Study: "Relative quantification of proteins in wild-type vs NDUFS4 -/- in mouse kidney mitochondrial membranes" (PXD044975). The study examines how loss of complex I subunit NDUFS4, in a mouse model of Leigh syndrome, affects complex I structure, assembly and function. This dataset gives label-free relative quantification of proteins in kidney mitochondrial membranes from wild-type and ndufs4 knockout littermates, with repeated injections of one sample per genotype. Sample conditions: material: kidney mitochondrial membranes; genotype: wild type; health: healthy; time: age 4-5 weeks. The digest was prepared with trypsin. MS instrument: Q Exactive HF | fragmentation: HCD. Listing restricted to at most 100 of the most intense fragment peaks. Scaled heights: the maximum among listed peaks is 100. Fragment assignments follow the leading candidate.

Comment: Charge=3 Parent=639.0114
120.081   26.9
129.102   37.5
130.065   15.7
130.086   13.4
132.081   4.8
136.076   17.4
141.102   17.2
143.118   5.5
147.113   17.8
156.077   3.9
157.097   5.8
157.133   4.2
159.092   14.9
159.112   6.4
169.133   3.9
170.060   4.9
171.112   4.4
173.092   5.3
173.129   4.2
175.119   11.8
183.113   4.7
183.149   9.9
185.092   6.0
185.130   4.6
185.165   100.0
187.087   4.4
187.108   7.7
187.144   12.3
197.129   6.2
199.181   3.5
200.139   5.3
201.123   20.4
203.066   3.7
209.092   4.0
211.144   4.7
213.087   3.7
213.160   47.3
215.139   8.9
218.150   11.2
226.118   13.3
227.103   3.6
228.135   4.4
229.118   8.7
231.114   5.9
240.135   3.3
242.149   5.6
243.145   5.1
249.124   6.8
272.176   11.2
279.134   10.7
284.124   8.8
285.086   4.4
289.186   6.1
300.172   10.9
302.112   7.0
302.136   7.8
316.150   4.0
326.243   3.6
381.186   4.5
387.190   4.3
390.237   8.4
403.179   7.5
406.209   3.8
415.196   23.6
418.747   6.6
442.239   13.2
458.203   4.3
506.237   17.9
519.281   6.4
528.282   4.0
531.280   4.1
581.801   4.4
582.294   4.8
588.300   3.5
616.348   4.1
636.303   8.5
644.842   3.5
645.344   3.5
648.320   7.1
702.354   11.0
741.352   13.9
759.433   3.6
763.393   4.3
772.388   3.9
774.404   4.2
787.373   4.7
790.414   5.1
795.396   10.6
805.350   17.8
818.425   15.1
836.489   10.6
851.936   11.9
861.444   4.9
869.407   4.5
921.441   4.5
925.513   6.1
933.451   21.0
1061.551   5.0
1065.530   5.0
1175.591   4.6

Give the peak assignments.
147.11: y1
218.15: y2
289.19: y3
390.24: y4
519.28: y5
648.32: y6
818.43: y8
933.45: y9
1061.55: y10
531.28: y10(2+)
1175.59: y11
588.30: y11(2+)
644.84: y12(2+)
702.35: y13(2+)
795.40: y14(2+)
851.94: y15(2+)
213.16: b2
326.24: b3
763.39: b13(2+)
129.10: y1-18
130.09: y1-17
200.14: y2-18
201.12: y2-17
187.11: y4-17(2+)
316.15: y6-17(2+)
185.17: a2
284.12: int. ETA-18
302.14: int. ETA
415.20: int. LWD
528.28: int. LWDI
159.09: imm W
645.34: y12(2+) iso1

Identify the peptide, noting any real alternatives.
LVLWDINKN[Deamidated]GIEETAAK (confidence 99%)

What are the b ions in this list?
b2, b3 and b13.

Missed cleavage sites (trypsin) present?
The count is 1, after K8.

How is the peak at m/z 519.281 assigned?
m/z 519.281 is labelled y5, which refers to the last 5 residues (ETAAK), charge 1+.